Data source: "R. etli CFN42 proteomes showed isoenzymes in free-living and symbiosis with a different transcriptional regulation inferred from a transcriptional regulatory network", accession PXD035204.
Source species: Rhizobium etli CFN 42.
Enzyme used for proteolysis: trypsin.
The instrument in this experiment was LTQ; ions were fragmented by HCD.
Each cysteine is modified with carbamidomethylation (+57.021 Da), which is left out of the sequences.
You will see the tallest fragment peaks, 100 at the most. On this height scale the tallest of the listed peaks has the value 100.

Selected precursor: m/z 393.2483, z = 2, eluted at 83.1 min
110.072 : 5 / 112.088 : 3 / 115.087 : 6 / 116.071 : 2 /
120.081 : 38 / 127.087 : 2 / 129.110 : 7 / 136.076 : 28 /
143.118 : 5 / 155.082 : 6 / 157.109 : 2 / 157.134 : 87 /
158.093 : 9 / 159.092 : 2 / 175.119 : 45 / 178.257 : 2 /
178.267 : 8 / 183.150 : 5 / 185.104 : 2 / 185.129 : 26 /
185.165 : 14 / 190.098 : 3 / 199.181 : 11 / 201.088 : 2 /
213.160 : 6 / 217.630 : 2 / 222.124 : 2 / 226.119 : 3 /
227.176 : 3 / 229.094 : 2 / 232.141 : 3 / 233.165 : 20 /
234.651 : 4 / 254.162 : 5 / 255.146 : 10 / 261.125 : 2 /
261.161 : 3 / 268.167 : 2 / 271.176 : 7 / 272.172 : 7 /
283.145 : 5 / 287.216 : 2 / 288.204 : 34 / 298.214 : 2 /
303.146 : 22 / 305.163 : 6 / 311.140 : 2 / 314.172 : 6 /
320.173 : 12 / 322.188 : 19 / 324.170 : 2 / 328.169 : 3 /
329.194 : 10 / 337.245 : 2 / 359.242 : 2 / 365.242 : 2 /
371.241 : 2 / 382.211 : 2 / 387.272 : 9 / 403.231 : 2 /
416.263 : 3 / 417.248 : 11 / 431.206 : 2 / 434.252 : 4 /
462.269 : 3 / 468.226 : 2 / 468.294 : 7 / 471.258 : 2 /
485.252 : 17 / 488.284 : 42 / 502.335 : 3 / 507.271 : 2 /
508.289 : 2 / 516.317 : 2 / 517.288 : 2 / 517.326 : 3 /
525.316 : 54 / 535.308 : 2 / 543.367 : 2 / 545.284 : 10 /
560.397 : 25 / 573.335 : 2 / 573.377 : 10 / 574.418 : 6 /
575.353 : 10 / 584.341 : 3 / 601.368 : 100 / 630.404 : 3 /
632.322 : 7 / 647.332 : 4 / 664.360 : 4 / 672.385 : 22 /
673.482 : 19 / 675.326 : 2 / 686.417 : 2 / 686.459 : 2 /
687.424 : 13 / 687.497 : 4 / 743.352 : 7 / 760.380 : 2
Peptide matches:
1. ALLAEIR - 30%
2. ALIAELR - 30%
3. AILAELR - 15%
4. IALAELR - 15%
Fragment annotation for the first candidate: imm(R-NH3) (112.088), y1-H2O (157.109), a2 (157.134), y1-NH3 (158.093), y1 (175.119), b2 (185.129), y2-NH3 (271.176), y2 (288.204), b3 (298.214), internal LAE (314.172), y3 (417.248), y4-NH3 (471.258), y4 (488.284), y5-NH3 (584.341), y5 (601.368)